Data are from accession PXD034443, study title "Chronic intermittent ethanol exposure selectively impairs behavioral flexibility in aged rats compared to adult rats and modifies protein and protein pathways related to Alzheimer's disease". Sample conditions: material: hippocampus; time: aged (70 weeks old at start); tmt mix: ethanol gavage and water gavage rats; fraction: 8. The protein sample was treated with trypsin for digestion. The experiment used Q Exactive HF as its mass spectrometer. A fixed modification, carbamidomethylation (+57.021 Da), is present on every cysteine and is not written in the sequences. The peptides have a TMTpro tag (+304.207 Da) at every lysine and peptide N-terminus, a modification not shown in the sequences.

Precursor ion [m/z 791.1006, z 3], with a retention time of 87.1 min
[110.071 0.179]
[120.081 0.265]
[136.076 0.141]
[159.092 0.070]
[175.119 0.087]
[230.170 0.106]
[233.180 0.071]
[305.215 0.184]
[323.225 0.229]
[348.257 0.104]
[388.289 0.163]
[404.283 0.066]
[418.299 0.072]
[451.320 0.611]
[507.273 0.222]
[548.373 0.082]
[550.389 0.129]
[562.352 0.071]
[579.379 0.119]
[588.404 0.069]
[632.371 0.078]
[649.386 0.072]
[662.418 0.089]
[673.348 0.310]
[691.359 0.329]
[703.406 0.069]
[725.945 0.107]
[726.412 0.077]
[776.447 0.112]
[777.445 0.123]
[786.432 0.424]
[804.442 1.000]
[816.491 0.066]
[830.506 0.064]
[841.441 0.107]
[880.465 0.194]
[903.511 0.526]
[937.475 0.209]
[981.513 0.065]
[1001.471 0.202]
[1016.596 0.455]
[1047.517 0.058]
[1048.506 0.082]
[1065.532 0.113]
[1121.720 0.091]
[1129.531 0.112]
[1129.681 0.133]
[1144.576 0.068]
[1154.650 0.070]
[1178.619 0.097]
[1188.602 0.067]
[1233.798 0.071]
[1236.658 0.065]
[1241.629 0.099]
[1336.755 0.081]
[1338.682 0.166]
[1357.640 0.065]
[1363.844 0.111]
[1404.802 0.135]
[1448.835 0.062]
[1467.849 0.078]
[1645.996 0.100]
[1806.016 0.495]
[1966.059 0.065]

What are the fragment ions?
305.215: cleaved tag; 451.320: y1; 507.273: b2; 562.352: y2-NH3; 579.379: y2; 662.418: y3-CH4SO; 673.348: b4-H2O; 691.359: b4; 726.412: y3; 776.447: a5; 777.445: y4-CH4SO; 786.432: b5-H2O; 804.442: b5; 841.441: y4; 903.511: b6; 937.475: y5-CH4SO; 981.513: y14-H2O++; 1001.471: y5; 1016.596: b7; 1065.532: y6-CH4SO; 1129.531: y6; 1129.681: b8; 1178.619: y7-CH4SO; 1338.682: y8-NH3

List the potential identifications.
- SDPSIVLLLQCDM(ox)QK, probability 0.99

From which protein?
Hippocalcin-like protein 4 (Hpcal4, P35332), residues 177 to 191.

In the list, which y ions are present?
y1, y2, y3, y4, y5 and y6.

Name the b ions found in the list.
b2, b4, b5, b6, b7 and b8.

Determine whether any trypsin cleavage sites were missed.
Missed sites: 0.